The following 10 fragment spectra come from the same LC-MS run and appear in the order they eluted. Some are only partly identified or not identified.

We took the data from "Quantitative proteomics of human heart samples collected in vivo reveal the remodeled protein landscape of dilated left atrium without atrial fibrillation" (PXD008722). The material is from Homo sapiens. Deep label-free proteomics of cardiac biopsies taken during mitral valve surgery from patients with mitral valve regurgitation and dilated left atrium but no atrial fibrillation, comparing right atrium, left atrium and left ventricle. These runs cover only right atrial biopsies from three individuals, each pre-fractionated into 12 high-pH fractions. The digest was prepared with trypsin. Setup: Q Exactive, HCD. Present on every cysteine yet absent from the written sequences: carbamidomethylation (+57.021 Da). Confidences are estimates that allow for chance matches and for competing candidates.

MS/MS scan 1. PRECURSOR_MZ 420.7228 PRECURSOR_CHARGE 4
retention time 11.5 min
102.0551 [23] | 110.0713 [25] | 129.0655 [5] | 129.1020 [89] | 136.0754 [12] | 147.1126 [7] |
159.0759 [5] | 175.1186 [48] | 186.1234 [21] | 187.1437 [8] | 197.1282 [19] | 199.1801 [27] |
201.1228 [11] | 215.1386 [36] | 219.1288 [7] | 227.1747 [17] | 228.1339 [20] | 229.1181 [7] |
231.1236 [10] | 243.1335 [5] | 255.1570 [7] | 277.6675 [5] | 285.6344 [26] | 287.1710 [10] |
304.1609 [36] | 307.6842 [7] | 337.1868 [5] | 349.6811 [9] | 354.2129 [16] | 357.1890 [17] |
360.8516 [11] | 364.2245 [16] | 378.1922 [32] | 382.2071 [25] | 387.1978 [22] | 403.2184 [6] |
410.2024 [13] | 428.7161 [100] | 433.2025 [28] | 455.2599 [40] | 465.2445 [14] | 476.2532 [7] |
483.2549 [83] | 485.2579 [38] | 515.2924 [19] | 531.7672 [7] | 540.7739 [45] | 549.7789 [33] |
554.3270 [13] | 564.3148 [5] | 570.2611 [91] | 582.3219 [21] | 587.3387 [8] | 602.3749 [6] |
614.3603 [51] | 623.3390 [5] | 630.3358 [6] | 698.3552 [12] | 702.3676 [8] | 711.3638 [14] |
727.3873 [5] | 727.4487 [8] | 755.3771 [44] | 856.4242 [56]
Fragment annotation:
  175.12 y1
  304.16 y2
  433.20 y3
  570.26 y4
  285.63 y4++
  698.36 y5
  349.68 y5++
  755.38 y6
  378.19 y6++
  856.42 y7
  428.72 y7++
  485.26 y8++
  549.78 y9++
  483.25 b5
  582.32 b6
  711.36 b7
  476.25 y8-H2O++
  540.77 y9-H2O++
  465.24 b5-H2O
  564.31 b6-H2O
  455.26 a5
  554.33 a6
  159.08 internal TG
  186.12 internal GK
  187.14 internal IT-CO
  197.13 internal IT-H2O
  201.12 internal VE-CO
  215.14 internal IT
  229.12 internal VE
  243.13 internal EI
  287.17 internal TGK
  382.21 internal KD(-18.01)GV
  102.06 imm(E)
  110.07 imm(H)
Call: TKD(-18.01)GVVEITGKHEER (likely); T(-18.01)KDGVVEITGKHEER (unlikely)
The fragments leave the site open.

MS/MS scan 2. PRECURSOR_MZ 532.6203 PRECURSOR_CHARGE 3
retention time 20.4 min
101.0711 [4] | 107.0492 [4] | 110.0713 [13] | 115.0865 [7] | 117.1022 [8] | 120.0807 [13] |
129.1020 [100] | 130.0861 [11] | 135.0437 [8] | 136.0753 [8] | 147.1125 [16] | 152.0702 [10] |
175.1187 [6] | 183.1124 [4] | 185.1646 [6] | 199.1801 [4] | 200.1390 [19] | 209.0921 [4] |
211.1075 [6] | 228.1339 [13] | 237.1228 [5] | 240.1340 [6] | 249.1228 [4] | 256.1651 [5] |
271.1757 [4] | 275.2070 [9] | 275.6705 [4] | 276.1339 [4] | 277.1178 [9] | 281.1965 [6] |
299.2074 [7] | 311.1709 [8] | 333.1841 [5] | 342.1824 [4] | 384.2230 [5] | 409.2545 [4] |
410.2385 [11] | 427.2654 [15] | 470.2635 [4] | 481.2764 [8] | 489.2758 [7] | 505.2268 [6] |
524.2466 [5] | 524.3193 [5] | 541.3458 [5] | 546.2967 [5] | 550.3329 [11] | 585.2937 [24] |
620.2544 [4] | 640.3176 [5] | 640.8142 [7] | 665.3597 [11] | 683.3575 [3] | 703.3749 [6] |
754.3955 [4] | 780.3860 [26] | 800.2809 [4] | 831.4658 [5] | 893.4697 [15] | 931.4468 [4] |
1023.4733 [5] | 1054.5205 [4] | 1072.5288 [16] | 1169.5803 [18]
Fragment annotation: nothing assigned
Call: none found

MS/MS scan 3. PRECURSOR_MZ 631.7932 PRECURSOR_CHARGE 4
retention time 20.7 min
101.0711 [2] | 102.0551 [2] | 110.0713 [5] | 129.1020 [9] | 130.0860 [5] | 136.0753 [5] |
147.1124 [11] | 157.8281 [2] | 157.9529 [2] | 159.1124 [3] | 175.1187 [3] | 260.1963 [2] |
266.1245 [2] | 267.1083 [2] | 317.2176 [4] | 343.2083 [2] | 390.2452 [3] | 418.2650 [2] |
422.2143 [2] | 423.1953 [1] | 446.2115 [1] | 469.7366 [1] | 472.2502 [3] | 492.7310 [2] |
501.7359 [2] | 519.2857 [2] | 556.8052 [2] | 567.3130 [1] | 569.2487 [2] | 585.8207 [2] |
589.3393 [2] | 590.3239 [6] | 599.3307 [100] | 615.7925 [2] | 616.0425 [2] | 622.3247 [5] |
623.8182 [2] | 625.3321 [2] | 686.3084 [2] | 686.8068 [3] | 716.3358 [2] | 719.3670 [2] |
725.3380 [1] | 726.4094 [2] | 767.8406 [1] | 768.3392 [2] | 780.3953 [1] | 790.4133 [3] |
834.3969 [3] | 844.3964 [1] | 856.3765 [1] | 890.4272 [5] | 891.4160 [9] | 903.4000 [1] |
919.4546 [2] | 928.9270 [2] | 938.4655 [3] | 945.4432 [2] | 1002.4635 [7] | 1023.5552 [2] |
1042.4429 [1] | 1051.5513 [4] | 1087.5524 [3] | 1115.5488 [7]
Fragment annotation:
  175.12 y1
  390.25 y3
  519.29 y4
  590.32 y5
  719.37 y6
  834.40 y7
  891.42 y8
  446.21 y8++
  928.93 y17++
  266.12 b2
  422.21 b4
  569.25 b5
  725.34 b7
  856.38 b8
  686.31 b13++
  767.84 b14++
  903.40 b17++
  615.79 precursor-CH4SO++++
  101.07 imm(Q)
  102.06 imm(E)
  110.07 imm(H)
  136.08 imm(Y)
  616.04 precursor-CH4SO++++ iso1
  686.81 b13++ iso1
  768.34 b14++ iso1
Call: HQGVM(+15.99)VGMGQKDSYVGDEAQ(+0.98)SKR (confident)

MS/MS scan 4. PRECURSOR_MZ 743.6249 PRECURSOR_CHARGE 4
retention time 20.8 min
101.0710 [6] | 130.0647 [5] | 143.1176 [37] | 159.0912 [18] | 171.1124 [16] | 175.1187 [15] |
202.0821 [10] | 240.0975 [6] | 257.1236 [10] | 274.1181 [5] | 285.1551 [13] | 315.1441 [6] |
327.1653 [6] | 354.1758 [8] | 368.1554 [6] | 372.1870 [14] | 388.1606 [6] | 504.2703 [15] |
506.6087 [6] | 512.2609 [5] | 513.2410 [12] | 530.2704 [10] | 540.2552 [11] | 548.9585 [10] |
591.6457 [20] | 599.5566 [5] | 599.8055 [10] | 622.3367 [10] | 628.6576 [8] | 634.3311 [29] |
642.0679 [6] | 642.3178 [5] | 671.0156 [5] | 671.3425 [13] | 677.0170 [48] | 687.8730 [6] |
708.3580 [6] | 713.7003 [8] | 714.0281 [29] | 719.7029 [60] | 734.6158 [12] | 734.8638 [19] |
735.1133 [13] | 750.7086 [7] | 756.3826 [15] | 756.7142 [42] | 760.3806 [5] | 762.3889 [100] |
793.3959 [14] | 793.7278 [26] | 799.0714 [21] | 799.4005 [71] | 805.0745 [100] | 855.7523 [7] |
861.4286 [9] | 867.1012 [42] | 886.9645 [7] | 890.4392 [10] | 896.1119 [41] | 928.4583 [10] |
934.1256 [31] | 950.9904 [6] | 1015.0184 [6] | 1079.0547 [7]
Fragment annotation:
  175.12 y1
  504.27 y8++
  548.96 y13+++
  886.96 y14++
  591.65 y14+++
  950.99 y15++
  634.33 y15+++
  1015.02 y16++
  677.02 y16+++
  1079.05 y17++
  719.70 y17+++
  762.39 y18+++
  805.07 y19+++
  867.10 y20+++
  896.11 y21+++
  934.13 y22+++
  171.11 b2
  285.16 b3
  372.19 b4
  622.34 y10-NH3++
  354.18 b4-H2O
  540.26 b5-H2O
  143.12 a2
  202.08 internal NS
  257.12 internal QQ
  274.12 internal SW
  315.14 internal WQ
  388.16 internal NSW
  513.24 internal QQQQ
  101.07 imm(Q)
  159.09 imm(W)
Call: GLNSWQQQQQQQQQPRPPPRQQER as its M+1 isotope (confident)

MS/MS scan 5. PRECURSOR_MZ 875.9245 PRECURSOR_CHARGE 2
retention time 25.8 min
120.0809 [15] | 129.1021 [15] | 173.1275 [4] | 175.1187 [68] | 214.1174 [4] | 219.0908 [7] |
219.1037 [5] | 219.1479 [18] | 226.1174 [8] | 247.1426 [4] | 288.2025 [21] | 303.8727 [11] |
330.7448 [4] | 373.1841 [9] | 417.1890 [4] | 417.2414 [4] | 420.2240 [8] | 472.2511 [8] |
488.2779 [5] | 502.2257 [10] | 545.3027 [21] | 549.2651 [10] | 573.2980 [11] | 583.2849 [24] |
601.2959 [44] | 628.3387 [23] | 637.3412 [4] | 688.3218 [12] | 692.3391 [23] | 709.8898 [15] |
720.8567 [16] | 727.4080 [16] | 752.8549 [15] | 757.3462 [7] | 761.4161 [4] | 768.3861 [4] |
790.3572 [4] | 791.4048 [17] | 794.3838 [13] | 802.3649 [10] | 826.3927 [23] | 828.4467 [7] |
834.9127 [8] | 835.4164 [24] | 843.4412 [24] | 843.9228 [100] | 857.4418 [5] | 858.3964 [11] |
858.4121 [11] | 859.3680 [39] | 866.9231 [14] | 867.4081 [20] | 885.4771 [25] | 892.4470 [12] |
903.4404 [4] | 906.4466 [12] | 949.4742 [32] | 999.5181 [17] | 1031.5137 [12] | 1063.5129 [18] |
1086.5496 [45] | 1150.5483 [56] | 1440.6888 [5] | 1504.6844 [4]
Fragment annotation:
  175.12 y1
  288.20 y2
  417.24 y3
  488.28 y4
  545.30 y5
  692.34 y6
  791.40 y7
  892.45 y8
  949.47 y9
  1063.51 y10
  1150.55 y11
  1504.68 y14
  752.85 y14++
  826.39 y15++
  247.14 b2
  472.25 b4
  601.30 b5
  688.32 b6
  802.36 b7
  628.34 y6-CH4SO
  727.41 y7-CH4SO
  885.48 y9-CH4SO
  999.52 y10-CH4SO
  1086.55 y11-CH4SO
  720.86 y14-CH4SO++
  794.38 y15-CH4SO++
  583.28 b5-H2O
  219.15 a2
  573.30 a5
  843.92 precursor-CH4SO++
  866.92 precursor-H2O++
  867.41 precursor-NH3++
  226.12 internal D(-18.01)K
  373.18 internal FD(-18.01)K
  502.23 internal FD(-18.01)KE
  120.08 imm(F)
Call: VFD(-18.01)KESNGTVM(+15.99)GAELR (likely); VFDKE(-18.01)SNGTVM(+15.99)GAELR (unlikely)
The fragments leave the site open.

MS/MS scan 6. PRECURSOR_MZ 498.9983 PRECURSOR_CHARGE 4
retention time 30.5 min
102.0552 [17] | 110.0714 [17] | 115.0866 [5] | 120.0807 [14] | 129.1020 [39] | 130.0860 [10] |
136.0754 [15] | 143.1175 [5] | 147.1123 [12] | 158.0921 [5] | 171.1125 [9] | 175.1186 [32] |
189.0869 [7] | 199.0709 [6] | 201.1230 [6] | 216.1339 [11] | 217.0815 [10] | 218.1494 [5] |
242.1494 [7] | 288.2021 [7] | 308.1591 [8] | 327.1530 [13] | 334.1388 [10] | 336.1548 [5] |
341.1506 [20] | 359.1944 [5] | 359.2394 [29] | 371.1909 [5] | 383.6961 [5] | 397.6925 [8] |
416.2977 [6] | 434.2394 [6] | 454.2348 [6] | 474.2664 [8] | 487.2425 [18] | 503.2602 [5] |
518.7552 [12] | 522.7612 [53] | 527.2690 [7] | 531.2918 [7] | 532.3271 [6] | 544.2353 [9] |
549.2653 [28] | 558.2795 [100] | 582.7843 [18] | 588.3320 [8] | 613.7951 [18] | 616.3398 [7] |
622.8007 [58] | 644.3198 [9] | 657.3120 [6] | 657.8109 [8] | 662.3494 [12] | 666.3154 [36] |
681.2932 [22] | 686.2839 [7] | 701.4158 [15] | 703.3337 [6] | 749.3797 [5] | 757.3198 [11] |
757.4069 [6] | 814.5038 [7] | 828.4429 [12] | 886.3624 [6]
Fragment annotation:
  175.12 y1
  288.20 y2
  359.24 y3
  474.27 y4
  703.33 y6
  487.24 y8++
  522.76 y9++
  558.28 y10++
  622.80 y11++
  666.32 y12++
  216.13 b2
  434.24 b4
  549.27 b5
  662.35 b6
  749.38 b7
  158.09 y1-NH3
  613.80 y11-H2O++
  657.31 y12-H2O++
  189.09 internal SE-CO
  199.07 internal SE-H2O
  201.12 internal LS
  217.08 internal SE
  334.14 internal FAD
  102.06 imm(E)
  120.08 imm(F)
  657.81 y12-H2O++ iso1
Call: SKFADLSEAANRNN(+0.98)DALR (possible); SKFADLSEAANRN(+0.98)NDALR (possible); SKFADLSEAAN(+0.98)RNNDALR (unlikely)
The fragments leave the site open.

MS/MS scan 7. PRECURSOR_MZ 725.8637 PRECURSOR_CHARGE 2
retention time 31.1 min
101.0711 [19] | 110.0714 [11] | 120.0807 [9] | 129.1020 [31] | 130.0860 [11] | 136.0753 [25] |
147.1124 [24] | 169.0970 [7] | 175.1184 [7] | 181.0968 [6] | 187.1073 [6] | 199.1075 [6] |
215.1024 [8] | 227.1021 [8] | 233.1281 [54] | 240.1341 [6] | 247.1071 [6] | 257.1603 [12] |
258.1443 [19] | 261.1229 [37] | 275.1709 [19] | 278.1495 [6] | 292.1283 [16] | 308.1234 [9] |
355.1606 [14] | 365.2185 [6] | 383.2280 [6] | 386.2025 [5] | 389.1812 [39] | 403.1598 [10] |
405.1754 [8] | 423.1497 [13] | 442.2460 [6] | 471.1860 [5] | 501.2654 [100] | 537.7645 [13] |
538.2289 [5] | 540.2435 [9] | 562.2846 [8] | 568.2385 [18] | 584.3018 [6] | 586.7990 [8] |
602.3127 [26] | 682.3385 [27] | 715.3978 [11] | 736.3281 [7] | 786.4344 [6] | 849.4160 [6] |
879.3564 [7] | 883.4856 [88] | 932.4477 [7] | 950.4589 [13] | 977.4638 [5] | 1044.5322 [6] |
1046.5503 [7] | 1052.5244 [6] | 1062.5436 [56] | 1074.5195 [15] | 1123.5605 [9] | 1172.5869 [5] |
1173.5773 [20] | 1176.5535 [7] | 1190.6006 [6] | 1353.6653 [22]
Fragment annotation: nothing assigned
Call: no peptide assigned

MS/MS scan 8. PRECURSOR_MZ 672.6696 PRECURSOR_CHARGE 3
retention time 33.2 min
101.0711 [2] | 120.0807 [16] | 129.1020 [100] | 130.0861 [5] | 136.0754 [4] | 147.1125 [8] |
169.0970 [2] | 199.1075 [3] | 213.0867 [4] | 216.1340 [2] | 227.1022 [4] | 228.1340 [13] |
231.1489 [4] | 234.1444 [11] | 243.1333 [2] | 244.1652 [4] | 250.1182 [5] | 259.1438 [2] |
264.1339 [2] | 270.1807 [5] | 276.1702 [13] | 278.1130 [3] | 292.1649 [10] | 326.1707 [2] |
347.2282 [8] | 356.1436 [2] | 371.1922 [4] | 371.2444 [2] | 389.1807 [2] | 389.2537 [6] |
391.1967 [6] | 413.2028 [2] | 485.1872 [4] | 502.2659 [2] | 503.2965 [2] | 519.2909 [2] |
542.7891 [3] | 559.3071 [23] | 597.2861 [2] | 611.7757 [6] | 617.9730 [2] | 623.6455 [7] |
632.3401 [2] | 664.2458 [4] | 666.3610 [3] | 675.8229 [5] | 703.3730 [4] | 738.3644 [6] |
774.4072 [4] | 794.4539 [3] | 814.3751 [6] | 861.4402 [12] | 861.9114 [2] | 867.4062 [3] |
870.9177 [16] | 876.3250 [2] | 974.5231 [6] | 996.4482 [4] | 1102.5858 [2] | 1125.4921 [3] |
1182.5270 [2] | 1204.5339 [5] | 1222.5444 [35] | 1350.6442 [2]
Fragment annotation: nothing assigned
Call: no confident match

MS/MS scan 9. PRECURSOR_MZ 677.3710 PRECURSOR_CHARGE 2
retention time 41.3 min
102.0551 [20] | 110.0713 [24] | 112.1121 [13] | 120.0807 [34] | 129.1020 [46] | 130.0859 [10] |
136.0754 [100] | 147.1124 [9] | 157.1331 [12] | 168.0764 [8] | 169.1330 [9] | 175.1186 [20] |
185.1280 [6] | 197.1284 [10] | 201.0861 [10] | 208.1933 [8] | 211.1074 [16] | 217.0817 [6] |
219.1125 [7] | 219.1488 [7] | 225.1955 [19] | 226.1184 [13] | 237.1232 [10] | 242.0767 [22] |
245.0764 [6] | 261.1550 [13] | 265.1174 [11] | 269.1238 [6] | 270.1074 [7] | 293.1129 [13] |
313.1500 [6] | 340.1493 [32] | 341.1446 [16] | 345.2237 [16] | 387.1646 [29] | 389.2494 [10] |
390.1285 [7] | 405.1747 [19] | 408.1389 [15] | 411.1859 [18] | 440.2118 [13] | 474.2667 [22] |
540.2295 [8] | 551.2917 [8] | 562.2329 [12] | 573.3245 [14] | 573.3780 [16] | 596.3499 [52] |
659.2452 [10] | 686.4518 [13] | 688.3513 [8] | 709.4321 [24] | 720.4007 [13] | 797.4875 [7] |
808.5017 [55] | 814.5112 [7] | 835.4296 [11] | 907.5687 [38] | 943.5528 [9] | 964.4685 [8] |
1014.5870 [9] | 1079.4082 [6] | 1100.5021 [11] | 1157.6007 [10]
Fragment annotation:
  147.11 y1
  261.16 y3
  389.25 y4
  686.45 y7
  814.51 y8
  943.55 y9
  1014.59 y10
  211.11 b2
  340.15 b3
  411.19 b4
  540.23 b5
  129.10 y1-H2O
  130.09 y1-NH3
  797.49 y8-NH3
  102.06 imm(E)
Call: LD(-18.01)EAEQLALKGGK (possible); LD(-18.01)EAEQIALKGGK (possible)
I/L variants: identical fragment masses.

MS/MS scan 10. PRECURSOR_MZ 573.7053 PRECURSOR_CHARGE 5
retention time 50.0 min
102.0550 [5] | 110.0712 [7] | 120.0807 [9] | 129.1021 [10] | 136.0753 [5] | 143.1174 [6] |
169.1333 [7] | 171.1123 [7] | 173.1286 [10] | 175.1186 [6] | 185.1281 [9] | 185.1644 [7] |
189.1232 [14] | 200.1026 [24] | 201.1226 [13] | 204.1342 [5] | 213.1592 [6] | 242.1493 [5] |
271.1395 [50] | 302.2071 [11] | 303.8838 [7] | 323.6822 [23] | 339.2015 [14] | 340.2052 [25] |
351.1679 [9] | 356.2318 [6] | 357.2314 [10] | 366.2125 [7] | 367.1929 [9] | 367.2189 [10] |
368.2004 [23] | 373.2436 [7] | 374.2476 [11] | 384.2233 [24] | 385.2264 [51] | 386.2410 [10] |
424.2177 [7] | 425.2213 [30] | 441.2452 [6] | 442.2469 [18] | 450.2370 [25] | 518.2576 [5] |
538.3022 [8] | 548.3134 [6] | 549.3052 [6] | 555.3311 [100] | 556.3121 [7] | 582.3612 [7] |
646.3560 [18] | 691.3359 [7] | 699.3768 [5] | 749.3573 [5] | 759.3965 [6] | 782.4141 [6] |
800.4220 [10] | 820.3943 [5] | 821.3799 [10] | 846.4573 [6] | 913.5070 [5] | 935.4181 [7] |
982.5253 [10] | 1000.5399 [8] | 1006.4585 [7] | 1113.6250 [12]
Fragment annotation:
  204.13 y2
  351.17 y3
  450.24 y4
  549.31 y5
  646.36 y6
  323.68 y6++
  201.12 b2
  699.38 b6
  800.42 b7
  913.51 b8
  1000.54 b9
  1113.63 b10
  129.10 y1-H2O
  386.24 y4-CH4SO
  582.36 y6-CH4SO
  782.41 b7-H2O
  982.53 b9-H2O
  548.31 b10-H2O++
  173.13 a2
  102.06 imm(E)
  110.07 imm(H)
Call: VTDRNITLSLVANPSHLEAADPVVM(+15.99)GK as its M+1 isotope (probable)